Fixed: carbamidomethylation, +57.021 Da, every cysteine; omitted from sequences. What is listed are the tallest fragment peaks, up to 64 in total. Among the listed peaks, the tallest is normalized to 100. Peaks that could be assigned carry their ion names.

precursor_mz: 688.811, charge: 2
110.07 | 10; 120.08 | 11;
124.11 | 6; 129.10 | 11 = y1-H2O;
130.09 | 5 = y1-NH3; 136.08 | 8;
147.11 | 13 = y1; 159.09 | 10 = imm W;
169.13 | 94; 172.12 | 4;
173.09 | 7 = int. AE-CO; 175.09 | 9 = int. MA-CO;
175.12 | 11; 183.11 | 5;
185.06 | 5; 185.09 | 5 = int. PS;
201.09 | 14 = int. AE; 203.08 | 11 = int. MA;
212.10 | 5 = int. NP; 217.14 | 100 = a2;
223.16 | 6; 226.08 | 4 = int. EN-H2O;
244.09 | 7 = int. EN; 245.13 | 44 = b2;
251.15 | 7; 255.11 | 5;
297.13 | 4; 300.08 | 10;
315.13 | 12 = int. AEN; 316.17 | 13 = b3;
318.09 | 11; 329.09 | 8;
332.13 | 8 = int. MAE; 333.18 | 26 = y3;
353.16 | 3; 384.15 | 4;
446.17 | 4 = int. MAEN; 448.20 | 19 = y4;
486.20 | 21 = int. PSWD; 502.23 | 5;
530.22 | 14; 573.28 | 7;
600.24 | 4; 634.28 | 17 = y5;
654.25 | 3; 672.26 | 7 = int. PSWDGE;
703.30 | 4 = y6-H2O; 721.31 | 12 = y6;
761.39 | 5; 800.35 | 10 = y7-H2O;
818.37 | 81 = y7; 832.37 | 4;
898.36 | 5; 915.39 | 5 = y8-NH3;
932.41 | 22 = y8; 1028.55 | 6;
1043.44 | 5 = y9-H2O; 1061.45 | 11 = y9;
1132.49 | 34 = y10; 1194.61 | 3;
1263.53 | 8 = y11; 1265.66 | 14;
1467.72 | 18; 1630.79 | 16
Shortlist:
* IMAENPSWDGEK [very high]
Mods: none
Elemental formula: C59H89N15O21S
Monoisotopic mass: 1375.6078 Da
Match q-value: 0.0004

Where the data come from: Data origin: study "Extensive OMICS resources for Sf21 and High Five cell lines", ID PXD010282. Species listed for the study: Spodoptera frugiperda and Trichoplusia ni. The sample: strain: Sf21; material: cells; extract: tryptic peptides, high pH reversed-phase prefractionated; method: MaxQuant Andromeda peak list, HCD FTMS. Proteins were subjected to digestion with trypsin. Fragments with a clear isotope pattern were recalculated as singly charged ions.